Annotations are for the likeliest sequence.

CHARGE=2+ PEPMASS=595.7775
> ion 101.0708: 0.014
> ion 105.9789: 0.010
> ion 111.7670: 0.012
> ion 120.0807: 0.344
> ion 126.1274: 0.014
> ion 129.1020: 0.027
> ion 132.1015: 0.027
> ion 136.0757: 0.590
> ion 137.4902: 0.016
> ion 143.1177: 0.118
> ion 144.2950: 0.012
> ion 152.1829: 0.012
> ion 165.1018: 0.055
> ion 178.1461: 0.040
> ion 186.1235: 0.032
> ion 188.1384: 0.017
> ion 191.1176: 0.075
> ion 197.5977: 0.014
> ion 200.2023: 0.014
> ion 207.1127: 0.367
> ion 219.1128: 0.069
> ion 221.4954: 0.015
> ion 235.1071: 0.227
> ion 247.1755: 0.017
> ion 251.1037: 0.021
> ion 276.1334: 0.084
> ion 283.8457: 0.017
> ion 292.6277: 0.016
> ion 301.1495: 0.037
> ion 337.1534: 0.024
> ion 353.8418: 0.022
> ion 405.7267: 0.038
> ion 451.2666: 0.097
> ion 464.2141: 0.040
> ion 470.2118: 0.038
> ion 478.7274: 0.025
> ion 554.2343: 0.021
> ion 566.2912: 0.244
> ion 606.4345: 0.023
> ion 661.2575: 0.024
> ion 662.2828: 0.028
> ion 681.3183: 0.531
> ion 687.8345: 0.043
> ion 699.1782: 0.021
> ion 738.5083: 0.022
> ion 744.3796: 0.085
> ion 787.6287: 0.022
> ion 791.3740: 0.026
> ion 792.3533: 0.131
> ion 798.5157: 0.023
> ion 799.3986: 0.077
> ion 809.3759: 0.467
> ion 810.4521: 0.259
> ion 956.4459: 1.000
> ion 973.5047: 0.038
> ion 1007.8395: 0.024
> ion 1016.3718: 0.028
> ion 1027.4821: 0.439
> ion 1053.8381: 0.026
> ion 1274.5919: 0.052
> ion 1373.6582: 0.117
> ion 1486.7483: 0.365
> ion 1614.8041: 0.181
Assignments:
  101.0708 immonium Q
  120.0807 immonium F
  132.1015 y1+
  136.0757 immonium Y
  191.1176 int AF-CO
  207.1127 a2+
  219.1128 int AF
  235.1071 b2+
  276.1334 int FQ
  451.2666 y3+
  470.2118 y7-NH3++
  478.7274 y7++
  566.2912 y4+
  681.3183 y5+
  791.3740 y6-H2O+
  792.3533 y6-NH3+
  809.3759 y6+
  956.4459 y7+
  1027.4821 y8+
Top hit: YAFQDDRYL
Match confidence: 0.99
PTMs: none
Calculated mass: 1189.5404 Da
Mass error: +0.0 ppm
Share of listed intensity explained: 69%
Neutral mass: 1189.540 Da

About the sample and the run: Sampled organism(s): Homo sapiens. Enzyme: none (no digestion step). The data come from Orbitrap Fusion Lumos.